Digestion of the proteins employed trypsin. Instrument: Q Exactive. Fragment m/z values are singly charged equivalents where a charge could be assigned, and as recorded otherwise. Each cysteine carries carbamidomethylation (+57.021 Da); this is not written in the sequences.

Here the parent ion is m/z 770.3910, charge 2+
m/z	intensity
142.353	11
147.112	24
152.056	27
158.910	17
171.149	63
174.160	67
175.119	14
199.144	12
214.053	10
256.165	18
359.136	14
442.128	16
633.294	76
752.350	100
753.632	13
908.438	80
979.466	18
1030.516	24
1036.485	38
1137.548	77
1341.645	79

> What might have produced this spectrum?
VVGFTGAGVFGNVCR (confidence 99%)

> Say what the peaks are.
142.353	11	unassigned
147.112	24	unassigned
152.056	27	unassigned
158.910	17	unassigned
171.149	63	a(2)
174.160	67	unassigned
175.119	14	y(1)
199.144	12	b(2)
214.053	10	unassigned
256.165	18	b(3)
359.136	14	unassigned
442.128	16	unassigned
633.294	76	unassigned
752.350	100	y(6)
753.632	13	unassigned
908.438	80	y(8)
979.466	18	y(9)
1030.516	24	unassigned
1036.485	38	y(10)
1137.548	77	y(11)
1341.645	79	y(13)

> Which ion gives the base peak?
The peak at m/z 752.350 comes from y(6), that is, the last 6 residues (FGNVCR), charge 1+.

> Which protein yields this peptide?
Serine/threonine-protein kinase PRP4 homolog (prpf-4, Q19727), residues 457 to 471.